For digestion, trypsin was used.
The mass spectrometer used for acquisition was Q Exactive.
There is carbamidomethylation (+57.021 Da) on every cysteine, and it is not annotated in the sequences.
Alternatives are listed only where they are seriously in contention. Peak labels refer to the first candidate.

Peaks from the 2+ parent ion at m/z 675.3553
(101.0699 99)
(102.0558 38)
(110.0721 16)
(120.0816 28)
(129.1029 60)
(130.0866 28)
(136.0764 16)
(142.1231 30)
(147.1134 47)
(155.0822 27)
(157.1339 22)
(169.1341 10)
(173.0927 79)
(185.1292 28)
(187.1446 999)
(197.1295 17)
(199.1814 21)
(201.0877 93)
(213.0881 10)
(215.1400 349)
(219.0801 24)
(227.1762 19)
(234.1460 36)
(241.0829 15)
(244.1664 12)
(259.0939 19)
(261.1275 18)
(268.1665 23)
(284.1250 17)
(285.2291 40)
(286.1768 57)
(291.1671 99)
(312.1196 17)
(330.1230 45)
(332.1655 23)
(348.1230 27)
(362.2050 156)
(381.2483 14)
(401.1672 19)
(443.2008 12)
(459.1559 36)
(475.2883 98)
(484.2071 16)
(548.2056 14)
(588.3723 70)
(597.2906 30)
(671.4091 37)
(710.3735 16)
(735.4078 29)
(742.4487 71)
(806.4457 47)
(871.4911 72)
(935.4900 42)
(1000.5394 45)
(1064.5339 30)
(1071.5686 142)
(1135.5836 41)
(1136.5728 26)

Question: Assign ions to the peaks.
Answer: E immonium 102.0558, y1-H2O 129.1029, y1-NH3 130.0866, y1 147.1134, int LA-CO 157.1339, int AE-CO 173.0927, int LA 185.1292, a2 187.1446, b2-H2O 197.1295, int LL-CO 199.1814, int AE 201.0877, b2 215.1400, int AM(+15.99) 219.0801, int LL 227.1762, y2 234.1460, int EE-H2O 241.0829, int EE 259.0939, int M(+15.99)L 261.1275, b3-H2O 268.1665, b3 286.1768, y3 291.1671, int AM(+15.99)L 332.1655, int EAM(+15.99) 348.1230, y4 362.2050, int AEEA 401.1672, y5 475.2883, y6 588.3723, b6-H2O 597.2906, y7-CH4SO 671.4091, y7 735.4078, y8-CH4SO 742.4487, y8 806.4457, y9-CH4SO 871.4911, y9 935.4900, y10-CH4SO 1000.5394, y10 1064.5339, y11-CH4SO 1071.5686

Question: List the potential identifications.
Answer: TLAEEAM(+15.99)LLAGSK
Probability: 99%

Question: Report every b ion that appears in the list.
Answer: b2 and b3.

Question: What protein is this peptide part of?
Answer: Large ribosomal subunit protein uL16 (rplP, A0A0B7GX64, Treponema phagedenis), residues 113 to 125.

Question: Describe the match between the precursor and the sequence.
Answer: theoretical_mz=675.3527; error=+3.9 ppm.

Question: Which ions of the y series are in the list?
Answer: y1, y2, y3, y4, y5, y6, y7, y8, y9 and y10.